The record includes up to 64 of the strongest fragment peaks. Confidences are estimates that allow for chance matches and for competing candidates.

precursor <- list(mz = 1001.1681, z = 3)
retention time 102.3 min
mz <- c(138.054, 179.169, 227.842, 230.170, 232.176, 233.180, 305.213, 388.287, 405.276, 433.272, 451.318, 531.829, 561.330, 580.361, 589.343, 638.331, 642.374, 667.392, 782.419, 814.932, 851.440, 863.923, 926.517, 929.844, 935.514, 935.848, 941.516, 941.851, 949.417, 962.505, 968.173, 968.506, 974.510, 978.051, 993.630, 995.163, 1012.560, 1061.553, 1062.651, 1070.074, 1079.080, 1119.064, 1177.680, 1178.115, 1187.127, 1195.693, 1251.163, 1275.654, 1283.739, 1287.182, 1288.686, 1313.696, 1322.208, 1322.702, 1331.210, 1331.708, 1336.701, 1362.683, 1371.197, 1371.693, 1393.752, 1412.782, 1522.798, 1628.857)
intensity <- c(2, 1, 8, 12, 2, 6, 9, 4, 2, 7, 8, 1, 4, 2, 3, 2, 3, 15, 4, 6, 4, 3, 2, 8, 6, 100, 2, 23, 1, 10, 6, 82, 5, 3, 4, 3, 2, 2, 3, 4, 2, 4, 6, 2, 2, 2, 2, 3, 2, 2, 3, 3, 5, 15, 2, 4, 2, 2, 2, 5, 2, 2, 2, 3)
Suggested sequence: (tmtpro)-QQK(tmtpro)S(ph)DSEEK(tmtpro)S(ph)DSEK(tmtpro)
Confidence: 0.99
Precursor mass error: -0.4 ppm
Species: Homo sapiens
Stretches of unproven order: S4-D5, E7-K9
Peak labels:
- 968.506: p-H3PO4³⁺
- 667.392: y3
- 305.213: cleaved tag
- 451.318: y1
- 433.272: b1
- 1177.680: b5-H3PO4
- 814.932: y9-H3PO4²⁺
- 851.440: y5-H3PO4
- 1119.064: b11-H3PO4²⁺
- 993.630: b3
- 782.419: y4
- 561.330: b2
- 1628.857: y9-H3PO4
- 589.343: b5-H3PO4²⁺
- 642.374: y6-H3PO4²⁺
- 978.051: b9-H3PO4²⁺
- 863.923: y9²⁺
- 995.163: p-H2O³⁺
- 1062.651: b4-H3PO4
- 1275.654: b5
- 638.331: b5²⁺
- 1393.752: b7-H3PO4
- 1061.553: b10-H3PO4²⁺
- 1362.683: b6
- 1283.739: y6-H3PO4
- 1412.782: y7-H3PO4
- 580.361: y2
- 405.276: a1
- 1522.798: b8-H3PO4
- 949.417: y5
- 531.829: b4-H3PO4²⁺

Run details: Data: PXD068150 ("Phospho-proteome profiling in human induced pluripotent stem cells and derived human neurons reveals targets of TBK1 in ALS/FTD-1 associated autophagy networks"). Organism(s): Homo sapiens. The digestion used trypsin. Acquired with HCD fragmentation.